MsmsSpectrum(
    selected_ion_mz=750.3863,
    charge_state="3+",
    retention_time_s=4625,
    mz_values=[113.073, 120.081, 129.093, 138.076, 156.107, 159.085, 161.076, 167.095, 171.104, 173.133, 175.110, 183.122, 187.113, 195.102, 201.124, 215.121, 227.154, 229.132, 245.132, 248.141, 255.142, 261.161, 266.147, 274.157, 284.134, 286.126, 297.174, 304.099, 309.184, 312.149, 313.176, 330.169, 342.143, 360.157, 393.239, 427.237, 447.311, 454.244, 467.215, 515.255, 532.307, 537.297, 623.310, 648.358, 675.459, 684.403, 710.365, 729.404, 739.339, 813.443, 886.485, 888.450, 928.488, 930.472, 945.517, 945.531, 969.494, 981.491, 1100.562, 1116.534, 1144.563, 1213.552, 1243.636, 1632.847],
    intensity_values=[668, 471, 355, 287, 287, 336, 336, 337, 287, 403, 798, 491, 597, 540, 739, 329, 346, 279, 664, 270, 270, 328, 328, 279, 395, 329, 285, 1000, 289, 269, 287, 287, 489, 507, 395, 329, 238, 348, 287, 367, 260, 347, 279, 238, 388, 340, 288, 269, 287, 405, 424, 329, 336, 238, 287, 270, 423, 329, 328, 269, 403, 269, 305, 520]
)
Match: GMDITVVTTAVTDDEGRSLLR (confidence 0.60); other (confidence 0.40)
Ion assignments: b3 at 304.10, y15 at 1632.85, y7-NH3 at 813.44, y10-NH3 at 1144.56, y6-NH3 at 684.40, a2 at 161.08, y8-NH3 at 928.49, b19^2 at 981.49, y11-NH3 at 1243.64, y8 at 945.52

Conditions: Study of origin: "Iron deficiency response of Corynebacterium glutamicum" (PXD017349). Derived from Corynebacterium glutamicum ATCC 13032. Cells disrupted by bead beating; soluble proteins digested in solution with trypsin; ultrafiltered through a 10 kDa filter; nanoLC-MS/MS shotgun (DDA) and SWATH-MS on a TripleTOF 6600. Experimental condition: strain: ATCC 13032; genotype: wild type; material: cells; medium: glucose minimal medium; time: late exponential phase; treatment: regular iron; dose: 36 µM iron. Protease used: trypsin. Spectrometer: TripleTOF 6600.